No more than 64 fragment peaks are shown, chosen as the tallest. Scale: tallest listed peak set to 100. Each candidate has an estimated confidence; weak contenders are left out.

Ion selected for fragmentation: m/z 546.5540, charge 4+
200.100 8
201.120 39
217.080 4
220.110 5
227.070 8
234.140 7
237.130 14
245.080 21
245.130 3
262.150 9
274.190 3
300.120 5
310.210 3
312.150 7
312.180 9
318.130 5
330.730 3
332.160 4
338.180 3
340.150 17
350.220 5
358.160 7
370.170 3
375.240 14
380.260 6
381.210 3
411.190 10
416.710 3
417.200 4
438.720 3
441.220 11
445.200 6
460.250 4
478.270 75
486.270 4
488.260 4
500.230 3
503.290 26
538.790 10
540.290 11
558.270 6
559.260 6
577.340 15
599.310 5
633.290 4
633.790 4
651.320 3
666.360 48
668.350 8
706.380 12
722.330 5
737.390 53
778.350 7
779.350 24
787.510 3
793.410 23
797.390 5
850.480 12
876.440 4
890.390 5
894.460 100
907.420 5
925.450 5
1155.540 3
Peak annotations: {"312.180": "y2", "441.220": "y3", "540.290": "y4", "668.350": "y5", "797.390": "y6", "925.450": "y7", "1155.540": "y9", "237.130": "b2", "350.220": "b3", "787.510": "b7", "651.320": "y5-NH3", "633.290": "y10-H2O²⁺", "633.790": "y10-NH3²⁺"}
Possible peptides:
1. VHLKPVLLQTEQEQVEHR | strong, 90%
PTMs: none
Elemental formula: C96H159N29O29
Precursor mass error: +0.5 ppm
Bonds covered: 10 of 17
Taxon: Rattus norvegicus
Residues whose order the peaks leave open: V1-H2, K4-L7, L8-Q9, T10-E11, H17-R18

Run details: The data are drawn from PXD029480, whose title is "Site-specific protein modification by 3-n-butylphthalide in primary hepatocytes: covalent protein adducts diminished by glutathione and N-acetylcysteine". This sample is of Rattus norvegicus origin. The protease used was trypsin. The mass spectrometer was Q Exactive HF-X.